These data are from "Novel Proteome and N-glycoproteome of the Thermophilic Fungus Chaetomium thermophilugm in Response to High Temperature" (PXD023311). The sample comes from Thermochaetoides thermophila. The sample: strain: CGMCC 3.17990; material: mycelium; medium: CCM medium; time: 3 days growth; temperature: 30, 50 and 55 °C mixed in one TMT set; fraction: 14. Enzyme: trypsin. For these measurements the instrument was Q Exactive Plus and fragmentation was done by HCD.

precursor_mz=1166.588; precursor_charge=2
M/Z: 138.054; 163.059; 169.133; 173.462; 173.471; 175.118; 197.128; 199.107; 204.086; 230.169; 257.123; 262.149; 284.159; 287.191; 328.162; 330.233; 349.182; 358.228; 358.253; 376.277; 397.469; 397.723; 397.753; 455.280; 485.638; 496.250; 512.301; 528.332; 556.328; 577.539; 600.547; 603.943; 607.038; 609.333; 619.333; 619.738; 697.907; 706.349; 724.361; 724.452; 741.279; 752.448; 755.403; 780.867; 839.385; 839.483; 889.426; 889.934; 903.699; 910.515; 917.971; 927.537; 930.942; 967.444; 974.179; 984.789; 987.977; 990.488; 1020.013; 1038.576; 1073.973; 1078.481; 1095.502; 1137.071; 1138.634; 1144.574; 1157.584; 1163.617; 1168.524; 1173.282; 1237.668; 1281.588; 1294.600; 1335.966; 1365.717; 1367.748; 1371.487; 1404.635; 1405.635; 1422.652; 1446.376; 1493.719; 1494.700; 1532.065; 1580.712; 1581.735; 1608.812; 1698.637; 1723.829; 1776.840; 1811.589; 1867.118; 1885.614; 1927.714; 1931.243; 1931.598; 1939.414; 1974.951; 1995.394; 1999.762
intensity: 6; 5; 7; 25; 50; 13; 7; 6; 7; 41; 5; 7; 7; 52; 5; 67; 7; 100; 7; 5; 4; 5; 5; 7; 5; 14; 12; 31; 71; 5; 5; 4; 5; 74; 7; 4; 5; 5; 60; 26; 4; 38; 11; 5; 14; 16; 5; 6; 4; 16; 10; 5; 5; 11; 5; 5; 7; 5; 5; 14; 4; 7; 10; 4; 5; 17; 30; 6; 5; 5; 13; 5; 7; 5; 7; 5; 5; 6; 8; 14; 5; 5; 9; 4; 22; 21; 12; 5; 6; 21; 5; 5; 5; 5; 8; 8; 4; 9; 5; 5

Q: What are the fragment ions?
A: 169.133 internal-PV-CO; 175.118 y1+; 197.128 internal-PV; 199.107 internal-PT; 230.169 whole tag; 257.123 internal-QQ; 262.149 y2+; 284.159 internal-PVS; 287.191 b1+; 328.162 internal-AQQ; 330.233 a2+; 349.182 y3+; 358.228 b2+; 455.280 b3+; 496.250 y4+; 528.332 a4+; 556.328 b4+; 609.333 y5+; 706.349 y6-H2O+; 724.361 y6+; 724.452 a6+; 752.448 b6+; 839.385 y7+; 839.483 b7+; 910.515 b8+; 930.942 y17-NH3++; 967.444 y8+; 987.977 y18++; 1038.576 b9+; 1078.481 y9-NH3+; 1095.502 y9+; 1157.584 p-H2O++; 1237.668 b11+; 1294.600 y11+; 1365.717 b12+; 1404.635 y12-H2O+; 1405.635 y12-NH3+; 1422.652 y12+; 1580.712 y14+; 1608.812 b14+; 1723.829 b15+; 1776.840 y16+; 1974.951 y18+

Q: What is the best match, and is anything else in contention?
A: [TMT6plex]-GAPTPVSAQQAQQDDLFSSR
Probability correct: 0.99